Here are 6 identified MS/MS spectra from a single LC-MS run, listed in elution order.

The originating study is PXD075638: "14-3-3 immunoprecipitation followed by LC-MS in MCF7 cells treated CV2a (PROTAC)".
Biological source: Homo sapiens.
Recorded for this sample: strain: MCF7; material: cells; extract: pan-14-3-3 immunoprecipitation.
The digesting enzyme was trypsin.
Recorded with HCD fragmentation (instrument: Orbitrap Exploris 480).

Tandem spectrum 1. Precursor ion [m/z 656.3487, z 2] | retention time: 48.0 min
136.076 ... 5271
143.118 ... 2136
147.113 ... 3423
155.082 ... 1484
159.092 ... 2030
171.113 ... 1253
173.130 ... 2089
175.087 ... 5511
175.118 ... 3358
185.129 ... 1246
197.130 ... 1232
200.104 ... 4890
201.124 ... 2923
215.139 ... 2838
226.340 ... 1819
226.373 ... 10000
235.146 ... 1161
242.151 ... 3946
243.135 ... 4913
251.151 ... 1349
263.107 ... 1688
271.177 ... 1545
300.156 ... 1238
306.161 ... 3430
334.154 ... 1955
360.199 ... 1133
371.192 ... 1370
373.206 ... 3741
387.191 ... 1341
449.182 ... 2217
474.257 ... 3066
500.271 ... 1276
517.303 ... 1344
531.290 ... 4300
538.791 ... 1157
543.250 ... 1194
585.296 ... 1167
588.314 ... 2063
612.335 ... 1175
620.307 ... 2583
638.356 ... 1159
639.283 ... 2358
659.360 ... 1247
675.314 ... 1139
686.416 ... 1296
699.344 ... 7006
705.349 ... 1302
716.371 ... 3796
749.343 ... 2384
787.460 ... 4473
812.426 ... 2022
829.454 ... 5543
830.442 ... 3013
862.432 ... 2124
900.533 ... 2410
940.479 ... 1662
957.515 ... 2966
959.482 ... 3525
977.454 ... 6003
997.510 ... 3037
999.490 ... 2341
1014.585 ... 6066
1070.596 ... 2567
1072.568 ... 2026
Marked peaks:
m/z 175.118: y1+ +R
m/z 699.344: y7+
m/z 812.426: y8+ +L
m/z 387.191: b4+
m/z 500.271: b5+ +L
ID: SADLLLPPGDTGR
Confidence: 90%
Could also be: nothing close
Molecular formula: C56H94N16O20
Likely also present: LELQLQEVQGR, charge 2, m/z 656.87; its peaks: b2+ 243.135, y3+ 360.199, y5+ 588.314, y6+ 716.371, y7+ 829.454, y8+ 957.515, y9+ 1070.596

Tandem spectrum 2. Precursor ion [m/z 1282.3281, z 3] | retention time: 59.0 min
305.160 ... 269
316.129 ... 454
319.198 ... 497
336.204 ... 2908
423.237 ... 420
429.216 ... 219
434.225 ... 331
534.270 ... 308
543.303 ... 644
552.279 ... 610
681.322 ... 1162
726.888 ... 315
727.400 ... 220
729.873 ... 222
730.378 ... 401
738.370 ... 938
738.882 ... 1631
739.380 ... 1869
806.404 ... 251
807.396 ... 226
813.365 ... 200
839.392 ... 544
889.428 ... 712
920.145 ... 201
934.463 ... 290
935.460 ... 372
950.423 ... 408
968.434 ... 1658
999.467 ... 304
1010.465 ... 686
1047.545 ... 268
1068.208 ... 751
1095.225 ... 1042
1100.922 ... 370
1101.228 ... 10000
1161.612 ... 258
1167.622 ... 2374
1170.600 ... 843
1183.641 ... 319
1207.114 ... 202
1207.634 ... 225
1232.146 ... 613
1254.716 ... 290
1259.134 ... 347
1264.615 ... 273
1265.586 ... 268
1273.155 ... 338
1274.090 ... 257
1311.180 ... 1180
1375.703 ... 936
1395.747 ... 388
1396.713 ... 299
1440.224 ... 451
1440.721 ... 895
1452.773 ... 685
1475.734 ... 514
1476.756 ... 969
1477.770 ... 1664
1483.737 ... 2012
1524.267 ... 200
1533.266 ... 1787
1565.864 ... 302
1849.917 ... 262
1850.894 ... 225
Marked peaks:
m/z 319.198: y3+ +TAK
m/z 434.225: y4+ +D
m/z 889.428: y9+
m/z 1170.600: y12+ +PAL
m/z 1395.747: y14+ +PK
m/z 1452.773: y15+ +G
m/z 726.888: y15++
m/z 1565.864: y16+ +L
m/z 1167.622: y23++
m/z 1232.146: y24++ +E
m/z 1311.180: y26++ +GT
m/z 1375.703: y27++ +E
m/z 1440.224: y28++ +E
m/z 1483.737: y29++ +S
m/z 1533.266: y30++ +V
m/z 1849.917: b36++
m/z 1524.267: y30-H2O++
m/z 1264.615: b12-NH3+
m/z 1440.721: y28++ iso1
ID: SGRARVH(ox)VSEEGTEPEAMLQVLGPKPALPAGTEDTAK
Confidence: 90%
Could also be: nothing close
Molecular formula: C163H270N48O57S

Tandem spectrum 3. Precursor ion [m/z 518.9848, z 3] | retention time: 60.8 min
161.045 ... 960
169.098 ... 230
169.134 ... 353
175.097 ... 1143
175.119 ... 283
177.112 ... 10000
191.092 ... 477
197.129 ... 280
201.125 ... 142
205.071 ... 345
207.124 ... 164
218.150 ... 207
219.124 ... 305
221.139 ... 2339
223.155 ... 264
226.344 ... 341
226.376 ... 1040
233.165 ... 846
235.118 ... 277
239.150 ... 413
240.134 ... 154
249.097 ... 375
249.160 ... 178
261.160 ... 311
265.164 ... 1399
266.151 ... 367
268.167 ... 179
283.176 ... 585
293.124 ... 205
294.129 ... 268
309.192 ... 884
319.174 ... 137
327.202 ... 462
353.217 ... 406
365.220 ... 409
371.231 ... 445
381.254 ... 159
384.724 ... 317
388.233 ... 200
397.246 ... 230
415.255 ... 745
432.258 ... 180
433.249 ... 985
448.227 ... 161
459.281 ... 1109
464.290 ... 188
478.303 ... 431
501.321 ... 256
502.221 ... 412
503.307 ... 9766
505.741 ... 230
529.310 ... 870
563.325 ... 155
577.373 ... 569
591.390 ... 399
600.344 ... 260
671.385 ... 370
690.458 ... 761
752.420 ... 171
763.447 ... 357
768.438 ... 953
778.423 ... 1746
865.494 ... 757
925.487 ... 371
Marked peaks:
m/z 175.119: y1+ +R
m/z 319.174: y3+ +SG
m/z 432.258: y4+ +L
m/z 529.310: y5+ +P
m/z 600.344: y6+ +A
m/z 671.385: y7+ +A
m/z 768.438: y8+ +P
m/z 384.724: y8++
m/z 865.494: y9+ +P
m/z 433.249: y9++
m/z 197.129: b2+ +VP
m/z 365.220: b4+ +PA
m/z 464.290: b5+ +V
m/z 577.373: b6+ +I
m/z 690.458: b7+ +I
m/z 169.134: a2+
ID: VPPAVIIPPAAPLSGR
Confidence: 99%
Could also be: nothing close
Molecular formula: C73H123N19O18

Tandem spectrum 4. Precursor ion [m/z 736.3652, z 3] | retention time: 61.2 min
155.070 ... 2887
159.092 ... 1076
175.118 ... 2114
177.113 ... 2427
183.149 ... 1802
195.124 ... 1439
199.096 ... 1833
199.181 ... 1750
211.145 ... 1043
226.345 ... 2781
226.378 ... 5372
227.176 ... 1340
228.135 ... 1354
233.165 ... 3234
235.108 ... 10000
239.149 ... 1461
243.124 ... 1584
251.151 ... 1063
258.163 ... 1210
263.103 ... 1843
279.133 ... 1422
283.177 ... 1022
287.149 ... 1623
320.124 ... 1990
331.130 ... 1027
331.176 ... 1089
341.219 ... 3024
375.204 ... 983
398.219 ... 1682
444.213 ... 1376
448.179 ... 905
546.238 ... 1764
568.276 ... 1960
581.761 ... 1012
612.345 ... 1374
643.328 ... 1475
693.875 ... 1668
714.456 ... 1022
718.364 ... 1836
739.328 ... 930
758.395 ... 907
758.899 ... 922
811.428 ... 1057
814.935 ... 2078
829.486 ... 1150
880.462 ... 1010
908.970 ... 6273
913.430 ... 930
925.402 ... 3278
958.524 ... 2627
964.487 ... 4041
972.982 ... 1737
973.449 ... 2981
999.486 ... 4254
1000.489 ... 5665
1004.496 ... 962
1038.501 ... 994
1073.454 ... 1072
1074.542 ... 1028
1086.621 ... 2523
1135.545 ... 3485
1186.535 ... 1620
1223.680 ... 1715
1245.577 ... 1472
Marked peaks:
m/z 175.118: y1+ +R
m/z 714.456: y6+
m/z 829.486: y7+ +D
m/z 958.524: y8+ +E
m/z 1086.621: y9+ +K
m/z 1223.680: y10+ +H
m/z 612.345: y10++
m/z 693.875: y11++ +Y
m/z 758.395: y12++ +E
m/z 814.935: y13++ +L
m/z 880.462: y14++ +M
m/z 908.970: y15++ +G
m/z 972.982: y16++ +Q
m/z 263.103: b2+ +DF
m/z 448.179: b4+ +QG
m/z 964.487: y16-NH3++
m/z 235.108: a2+
m/z 758.899: y12++ iso1
ID: DFQGMLEYHKEDEALLIR
Confidence: 99%
Could also be: nothing close
Molecular formula: C98H151N25O31S

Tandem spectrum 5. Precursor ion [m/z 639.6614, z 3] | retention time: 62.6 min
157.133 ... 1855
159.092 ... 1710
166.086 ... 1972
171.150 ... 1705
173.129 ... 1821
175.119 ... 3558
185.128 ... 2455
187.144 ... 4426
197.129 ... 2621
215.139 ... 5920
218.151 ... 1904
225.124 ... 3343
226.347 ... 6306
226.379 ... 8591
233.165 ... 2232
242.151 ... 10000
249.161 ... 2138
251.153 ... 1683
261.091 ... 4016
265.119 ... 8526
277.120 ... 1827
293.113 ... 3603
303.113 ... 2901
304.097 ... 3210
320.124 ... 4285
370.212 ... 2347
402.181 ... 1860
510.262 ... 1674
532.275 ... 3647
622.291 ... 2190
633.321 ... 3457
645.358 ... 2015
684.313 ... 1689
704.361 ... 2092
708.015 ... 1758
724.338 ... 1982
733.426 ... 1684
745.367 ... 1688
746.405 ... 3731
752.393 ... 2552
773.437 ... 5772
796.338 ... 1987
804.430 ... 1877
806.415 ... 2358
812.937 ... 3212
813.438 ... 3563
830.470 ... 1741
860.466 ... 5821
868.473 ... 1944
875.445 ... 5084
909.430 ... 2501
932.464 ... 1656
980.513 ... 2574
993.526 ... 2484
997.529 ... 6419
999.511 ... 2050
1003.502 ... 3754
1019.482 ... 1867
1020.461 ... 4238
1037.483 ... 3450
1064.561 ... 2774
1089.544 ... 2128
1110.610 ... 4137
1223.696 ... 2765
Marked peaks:
m/z 175.119: y1+ +R
m/z 773.437: y7+
m/z 860.466: y8+ +S
m/z 997.529: y9+ +H
m/z 1110.610: y10+ +L
m/z 1223.696: y11+ +I
m/z 812.937: y15++
m/z 293.113: b2+ +YE
m/z 804.430: y15-NH3++
m/z 265.119: a2+
m/z 242.151: int AAV
m/z 303.113: int C(cam)AA
m/z 402.181: int C(cam)AAV
m/z 813.438: y15++ iso1
ID: YEC(cam)AAVILHSPLMSGLR
Confidence: 90%
Could also be: nothing close
Molecular formula: C84H137N23O24S2

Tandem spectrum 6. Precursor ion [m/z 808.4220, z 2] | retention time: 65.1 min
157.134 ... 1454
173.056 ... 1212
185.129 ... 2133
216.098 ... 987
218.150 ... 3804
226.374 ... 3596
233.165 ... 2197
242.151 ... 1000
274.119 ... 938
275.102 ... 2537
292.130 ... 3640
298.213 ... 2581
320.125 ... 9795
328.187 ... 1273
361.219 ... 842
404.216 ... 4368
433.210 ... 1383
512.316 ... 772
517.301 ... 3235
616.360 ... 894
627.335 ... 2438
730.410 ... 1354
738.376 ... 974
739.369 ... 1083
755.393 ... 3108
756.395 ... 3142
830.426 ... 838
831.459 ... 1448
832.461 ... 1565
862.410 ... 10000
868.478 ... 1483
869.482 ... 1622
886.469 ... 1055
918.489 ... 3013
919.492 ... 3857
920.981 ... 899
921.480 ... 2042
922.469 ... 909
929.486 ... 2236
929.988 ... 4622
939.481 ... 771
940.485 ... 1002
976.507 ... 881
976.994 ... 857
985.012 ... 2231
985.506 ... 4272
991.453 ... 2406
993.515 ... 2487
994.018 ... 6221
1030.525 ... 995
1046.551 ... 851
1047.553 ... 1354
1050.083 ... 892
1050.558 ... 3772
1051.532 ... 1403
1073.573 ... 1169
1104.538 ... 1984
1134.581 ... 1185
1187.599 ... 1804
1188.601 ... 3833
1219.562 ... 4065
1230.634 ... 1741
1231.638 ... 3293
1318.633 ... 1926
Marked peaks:
m/z 361.219: y3+ +SVR
m/z 862.410: y8+
m/z 991.453: y9+ +E
m/z 1104.538: y10+ +L
m/z 1219.562: y11+ +D
m/z 1318.633: y12+ +V
m/z 185.129: b2+ +AI
m/z 298.213: b3+ +L
m/z 157.134: a2+
ID: AILVDLEPGTMDSVR
Confidence: 99%
Could also be: nothing close
Molecular formula: C69H118N18O24S